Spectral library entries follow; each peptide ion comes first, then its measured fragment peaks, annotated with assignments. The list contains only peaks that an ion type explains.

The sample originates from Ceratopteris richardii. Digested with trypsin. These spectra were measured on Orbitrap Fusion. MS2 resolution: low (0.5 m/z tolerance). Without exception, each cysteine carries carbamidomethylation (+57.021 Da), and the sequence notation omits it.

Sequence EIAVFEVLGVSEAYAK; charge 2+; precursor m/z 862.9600
(581.36, 145) <y5>
(668.33, 545) <y6>
(669.24, 181) <y6 isotope>
(671.36, 77) <b6-H2O>
(767.51, 229) <y7>
(770.43, 96) <b7-H2O>
(788.32, 319) <b7>
(789.43, 135) <b7 isotope>
(824.41, 1000) <y8>
(901.51, 345) <b8>
(902.46, 220) <b8 isotope>
(937.57, 292) <y9>
(938.59, 175) <y9 isotope>
(958.58, 229) <b9>
(959.58, 143) <b9 isotope>
(1036.70, 137) <y10>
(1037.76, 96) <y10 isotope>
(1057.56, 353) <b10>
(1058.56, 215) <b10 isotope>
(1144.64, 135) <b11>
(1145.65, 93) <b11 isotope>
(1165.74, 98) <y11>
(1312.74, 339) <y12>
(1313.75, 313) <y12 isotope>
(1344.71, 95) <b13>
(1345.80, 91) <b13 isotope>
Chance of being right: 0.99